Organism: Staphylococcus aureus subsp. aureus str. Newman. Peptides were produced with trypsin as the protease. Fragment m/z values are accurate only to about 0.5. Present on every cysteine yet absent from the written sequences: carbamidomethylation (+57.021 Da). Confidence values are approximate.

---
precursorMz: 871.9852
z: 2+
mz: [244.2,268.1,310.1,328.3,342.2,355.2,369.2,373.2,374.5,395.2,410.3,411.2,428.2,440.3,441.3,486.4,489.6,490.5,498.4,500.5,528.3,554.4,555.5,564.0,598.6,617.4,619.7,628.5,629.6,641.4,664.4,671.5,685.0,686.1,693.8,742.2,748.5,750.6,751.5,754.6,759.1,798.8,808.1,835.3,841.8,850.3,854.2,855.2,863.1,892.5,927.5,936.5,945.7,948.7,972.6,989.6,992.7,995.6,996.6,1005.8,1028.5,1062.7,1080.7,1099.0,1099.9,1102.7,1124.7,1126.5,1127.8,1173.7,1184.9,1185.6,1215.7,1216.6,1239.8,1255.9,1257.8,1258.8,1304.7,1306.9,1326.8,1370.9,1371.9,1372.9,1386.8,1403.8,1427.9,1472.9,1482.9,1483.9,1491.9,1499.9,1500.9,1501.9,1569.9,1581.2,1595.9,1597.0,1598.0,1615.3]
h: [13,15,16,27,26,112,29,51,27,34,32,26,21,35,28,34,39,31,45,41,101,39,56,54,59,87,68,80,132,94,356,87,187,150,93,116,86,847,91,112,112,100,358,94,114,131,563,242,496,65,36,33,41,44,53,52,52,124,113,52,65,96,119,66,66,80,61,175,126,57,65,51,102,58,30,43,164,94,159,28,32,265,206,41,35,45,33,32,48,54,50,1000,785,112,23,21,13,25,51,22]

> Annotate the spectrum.
244.2 [y2] | 373.2 [y3] | 486.4 [y4] | 617.4 [y5] | 748.5 [y6] | 989.6 [y8] | 1102.7 [y9] | 1215.7 [y10] | 808.1 [y13++] | 528.3 [b4] | 641.4 [b5] | 754.6 [b6] | 995.6 [b8] | 1257.8 [b10] | 629.6 [b10++] | 1370.9 [b11] | 1499.9 [b12] | 750.6 [b12++] | 972.6 [y8-NH3] | 1326.8 [y11-H2O] | 1598.0 [y13-NH3] | 268.1 [b2-NH3] | 1239.8 [b10-H2O] | 1482.9 [b12-NH3] | 863.1 [parent-H2O++] | 1216.6 [y10 M+1] | 1258.8 [b10 M+1] | 1371.9 [b11 M+1] | 1483.9 [b12-NH3 M+1] | 1500.9 [b12 M+1]

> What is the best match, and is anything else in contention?
KRNEILQLMMLEPK, 99%

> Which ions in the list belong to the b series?
b4, b5, b6, b8, b10, b11 and b12.

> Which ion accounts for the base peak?
Ion b12 is the peak at m/z 1499.9: the first 12 residues (KRNEILQLMMLE), charge 1+.

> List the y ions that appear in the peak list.
y2, y3, y4, y5, y6, y8, y9, y10 and y13.

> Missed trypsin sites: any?
2, after K1 and R2.